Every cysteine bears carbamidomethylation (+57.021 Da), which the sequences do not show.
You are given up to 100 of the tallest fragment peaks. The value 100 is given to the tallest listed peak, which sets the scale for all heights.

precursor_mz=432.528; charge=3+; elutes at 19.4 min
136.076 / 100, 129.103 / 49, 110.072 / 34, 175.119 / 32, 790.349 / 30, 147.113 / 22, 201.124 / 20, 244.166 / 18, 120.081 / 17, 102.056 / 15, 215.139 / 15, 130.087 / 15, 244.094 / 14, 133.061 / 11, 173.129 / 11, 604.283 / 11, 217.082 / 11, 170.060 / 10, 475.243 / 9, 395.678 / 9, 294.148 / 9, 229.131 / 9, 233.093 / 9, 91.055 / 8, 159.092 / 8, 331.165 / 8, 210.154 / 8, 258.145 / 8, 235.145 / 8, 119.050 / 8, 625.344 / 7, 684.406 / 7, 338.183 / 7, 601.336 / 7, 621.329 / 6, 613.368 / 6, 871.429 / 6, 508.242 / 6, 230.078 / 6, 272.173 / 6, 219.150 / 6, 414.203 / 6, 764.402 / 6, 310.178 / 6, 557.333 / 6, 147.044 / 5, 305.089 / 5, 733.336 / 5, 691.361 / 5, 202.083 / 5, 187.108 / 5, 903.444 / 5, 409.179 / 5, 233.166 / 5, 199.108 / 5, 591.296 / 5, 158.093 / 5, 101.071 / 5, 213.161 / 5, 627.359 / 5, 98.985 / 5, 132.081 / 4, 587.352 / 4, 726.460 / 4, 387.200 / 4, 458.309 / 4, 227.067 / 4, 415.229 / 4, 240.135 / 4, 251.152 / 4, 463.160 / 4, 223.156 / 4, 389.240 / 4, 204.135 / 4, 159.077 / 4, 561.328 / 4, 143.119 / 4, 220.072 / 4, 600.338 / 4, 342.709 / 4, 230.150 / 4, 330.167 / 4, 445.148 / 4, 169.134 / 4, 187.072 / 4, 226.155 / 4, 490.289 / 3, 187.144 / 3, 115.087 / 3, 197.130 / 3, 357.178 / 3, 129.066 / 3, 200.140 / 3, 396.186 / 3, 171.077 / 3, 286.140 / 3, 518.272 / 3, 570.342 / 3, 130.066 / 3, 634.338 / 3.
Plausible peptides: {"YNDLGEEH[Oxidation]FR": 0.45, "something else": 0.55}
Neutral mass: 1294.562 Da
Peak identities: 175.119 y1+; 475.243 y3+; 604.283 y4+; 733.336 y5+; 790.349 y6+; 395.678 y6++; 903.444 y7+; 158.093 y1-NH3+; 286.140 internal DLG; 102.056 E immonium; 110.072 H immonium; 120.081 F immonium; 136.076 Y immonium

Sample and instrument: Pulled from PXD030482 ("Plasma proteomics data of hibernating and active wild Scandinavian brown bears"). This sample is of Ursus arctos arctos origin. Sample details: material: blood plasma (EDTA); extract: 50K MWCO filter permeate. The protein sample was treated with trypsin for digestion. The instrument in this experiment was Q Exactive HF; ions were fragmented by HCD.